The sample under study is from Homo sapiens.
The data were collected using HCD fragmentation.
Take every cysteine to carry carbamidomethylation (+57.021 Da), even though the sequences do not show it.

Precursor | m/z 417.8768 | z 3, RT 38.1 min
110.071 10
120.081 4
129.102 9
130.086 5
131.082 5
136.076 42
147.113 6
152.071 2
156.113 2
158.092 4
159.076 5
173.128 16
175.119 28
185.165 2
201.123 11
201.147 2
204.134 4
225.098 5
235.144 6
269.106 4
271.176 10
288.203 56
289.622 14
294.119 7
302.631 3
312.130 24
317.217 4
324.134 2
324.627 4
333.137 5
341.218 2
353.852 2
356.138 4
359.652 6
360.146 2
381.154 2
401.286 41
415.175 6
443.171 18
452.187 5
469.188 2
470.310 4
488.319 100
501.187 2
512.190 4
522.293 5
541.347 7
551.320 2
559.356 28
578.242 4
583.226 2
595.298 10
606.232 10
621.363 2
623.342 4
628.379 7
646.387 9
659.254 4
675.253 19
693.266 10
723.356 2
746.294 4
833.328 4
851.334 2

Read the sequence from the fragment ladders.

A precursor at m/z 417.8768 with charge 3+ means a neutral mass of 1250.609 Da.

Series: y; read from: C-terminus; start: water plus a proton (19.018):
y1 175.119: +156.101 = R
y2 288.203: +113.084 = L/I
y3 401.286: +113.083 = L/I
y4 488.319: +87.033 = S
y5 559.356: +71.037 = A
y6 646.387: +87.031 = S
Mass difference, last y ion to MH+: 605.23 = a gap (residues unknown)

b ladder as read from the N-terminus, with a proton (1.007) as the base:
b 312.130: +311.123 = a gap (residues unknown)
b 443.171: +131.041 = M
b 606.232: +163.061 = Y
b 693.266: +87.034 = S
b 851.334: +158.068 = possibly A + S, or G + T
Delta (MH+ - H2O - last b): 382.27 = a gap (residues unknown)

These steps get as far as [311.123]MYSASLLR, leaving the gaps open. L = Leu or Ile.

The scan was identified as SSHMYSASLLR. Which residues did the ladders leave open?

311.123 = SSH (calculated 311.123)
Whole peptide: calculated 1250.608 Da, measured 1250.609.

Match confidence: 0.99
Labelled peaks:
110.071 → immonium H
131.082 → internal SA-CO
136.076 → immonium Y
158.092 → y1-NH3
159.076 → internal SA
173.128 → internal SL-CO
175.119 → y1
201.123 → internal SL
201.147 → y3^2+
225.098 → internal SH
269.106 → internal HM
271.176 → y2-NH3
288.203 → y2
294.119 → b3-H2O
312.130 → b3
356.138 → internal SHM
401.286 → y3
415.175 → a4
443.171 → b4
470.310 → y4-H2O
488.319 → y4
541.347 → y5-H2O
559.356 → y5
578.242 → a5
606.232 → b5
628.379 → y6-H2O
646.387 → y6
675.253 → b6-H2O
693.266 → b6
746.294 → b7-H2O
833.328 → b8-H2O
851.334 → b8